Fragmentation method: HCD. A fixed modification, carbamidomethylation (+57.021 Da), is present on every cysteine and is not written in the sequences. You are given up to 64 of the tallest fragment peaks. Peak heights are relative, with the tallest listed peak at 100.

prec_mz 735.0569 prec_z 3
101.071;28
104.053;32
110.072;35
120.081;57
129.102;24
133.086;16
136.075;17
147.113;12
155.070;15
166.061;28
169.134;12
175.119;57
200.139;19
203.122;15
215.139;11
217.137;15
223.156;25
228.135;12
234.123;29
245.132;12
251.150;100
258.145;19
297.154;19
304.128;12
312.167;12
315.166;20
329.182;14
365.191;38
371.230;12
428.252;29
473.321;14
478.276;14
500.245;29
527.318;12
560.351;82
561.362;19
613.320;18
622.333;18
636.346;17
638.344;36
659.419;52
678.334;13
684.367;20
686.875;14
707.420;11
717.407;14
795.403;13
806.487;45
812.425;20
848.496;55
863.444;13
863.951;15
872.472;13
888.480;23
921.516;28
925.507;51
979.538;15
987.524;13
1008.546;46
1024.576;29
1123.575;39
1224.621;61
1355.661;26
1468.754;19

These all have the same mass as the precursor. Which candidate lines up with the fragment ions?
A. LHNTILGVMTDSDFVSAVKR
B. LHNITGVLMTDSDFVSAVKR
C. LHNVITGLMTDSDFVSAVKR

Answer: B
The b and y ion matches total 15 for A, 19 for B and 16 for C.

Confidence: high
Explained peaks: immonium M (104.05), immonium H (110.07), immonium F (120.08), y1 (175.12), internal-NI-CO (200.14), internal-IT (215.14), internal-LM-CO (217.14), a2 (223.16), internal-NI (228.14), internal-LM (245.13), b2 (251.15), internal-TGV (258.15), internal-NIT (329.18), b3 (365.19), internal-ITGV (371.23), y4 (473.32), b4 (478.28), y5 (560.35), b6 (636.35), y6 (659.42), y12++ (678.33), b7-H2O (717.41), y7 (806.49), b8 (848.50), y16++ (863.44), y16++ M+1 (863.95), y8 (921.52), b9 (979.54), y9 (1008.55), y10 (1123.58), y11 (1224.62), y12 (1355.66), y13 (1468.75)